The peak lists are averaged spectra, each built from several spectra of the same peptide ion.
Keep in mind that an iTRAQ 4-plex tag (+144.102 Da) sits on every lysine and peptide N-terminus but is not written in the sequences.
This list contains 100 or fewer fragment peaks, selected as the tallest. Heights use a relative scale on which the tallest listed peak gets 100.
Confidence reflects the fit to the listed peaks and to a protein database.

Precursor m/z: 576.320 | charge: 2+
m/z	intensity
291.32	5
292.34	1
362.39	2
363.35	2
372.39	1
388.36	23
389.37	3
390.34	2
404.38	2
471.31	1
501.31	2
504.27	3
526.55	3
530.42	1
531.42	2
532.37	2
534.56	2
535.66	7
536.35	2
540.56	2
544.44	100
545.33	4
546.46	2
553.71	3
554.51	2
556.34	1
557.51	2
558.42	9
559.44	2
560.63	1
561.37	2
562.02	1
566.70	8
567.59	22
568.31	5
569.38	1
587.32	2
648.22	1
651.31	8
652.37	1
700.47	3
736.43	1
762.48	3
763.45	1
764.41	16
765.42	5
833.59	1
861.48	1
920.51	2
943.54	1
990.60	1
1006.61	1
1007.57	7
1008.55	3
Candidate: SSANM[Oxidation]IPK - very strong, 99%
Monoisotopic mass: 1150.6260 Da
Protein's organism: Arabidopsis thaliana
Order not fixed by the main ion series: S2-A3, P7-K8
Peak labels: 388.36 -> y2 | 501.31 -> y3 | 762.48 -> y5 | 920.51 -> y7 | 504.27 -> b4 | 651.31 -> b5 | 764.41 -> b6 | 567.59 -> p-H2O 2+ | 389.37 -> y2 isotope | 652.37 -> b5 isotope | 763.45 -> y5 isotope | 765.42 -> b6 isotope

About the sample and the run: This sample is of Arabidopsis thaliana origin. Fragmented by CID. Fragment m/z values are accurate only to about 0.5.